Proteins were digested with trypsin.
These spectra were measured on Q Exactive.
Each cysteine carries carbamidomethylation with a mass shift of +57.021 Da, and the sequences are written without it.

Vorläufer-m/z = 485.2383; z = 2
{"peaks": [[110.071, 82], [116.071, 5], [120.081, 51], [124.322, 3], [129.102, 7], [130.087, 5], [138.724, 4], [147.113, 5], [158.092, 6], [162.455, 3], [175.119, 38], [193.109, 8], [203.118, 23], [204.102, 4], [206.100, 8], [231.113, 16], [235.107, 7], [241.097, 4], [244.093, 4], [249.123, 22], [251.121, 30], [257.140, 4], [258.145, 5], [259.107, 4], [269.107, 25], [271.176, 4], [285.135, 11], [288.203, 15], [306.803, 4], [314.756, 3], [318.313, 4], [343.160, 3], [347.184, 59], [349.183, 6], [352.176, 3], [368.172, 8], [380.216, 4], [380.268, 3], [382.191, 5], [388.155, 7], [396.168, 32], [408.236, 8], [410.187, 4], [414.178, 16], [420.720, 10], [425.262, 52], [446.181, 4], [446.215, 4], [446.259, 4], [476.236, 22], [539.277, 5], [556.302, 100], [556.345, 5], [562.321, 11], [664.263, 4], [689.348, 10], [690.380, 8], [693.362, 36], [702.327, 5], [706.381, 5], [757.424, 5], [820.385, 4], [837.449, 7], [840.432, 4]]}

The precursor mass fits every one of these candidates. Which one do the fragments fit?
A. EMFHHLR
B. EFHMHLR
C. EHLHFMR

Answer: B
How many b and y ions match? 6 for A, 9 for B and 3 for C.

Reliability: firm, 99%
Annotation:
| m/z | ion |
|---|---|
| 175.119 | y1 |
| 288.203 | y2 |
| 425.262 | y3 |
| 556.302 | y4 |
| 693.362 | y5 |
| 347.184 | y5++ |
| 840.432 | y6 |
| 420.720 | y6++ |
| 414.178 | b3 |
| 158.092 | y1-NH3 |
| 271.176 | y2-NH3 |
| 408.236 | y3-NH3 |
| 539.277 | y4-NH3 |
| 259.107 | b2-H2O |
| 396.168 | b3-H2O |
| 664.263 | b5-H2O |
| 249.123 | a2 |
| 476.236 | p-H2O++ |
| 257.140 | FH-CO internal |
| 269.107 | HM internal |
| 285.135 | FH internal |
| 382.191 | MHL internal |
| 110.071 | H immonium |
| 120.081 | F immonium |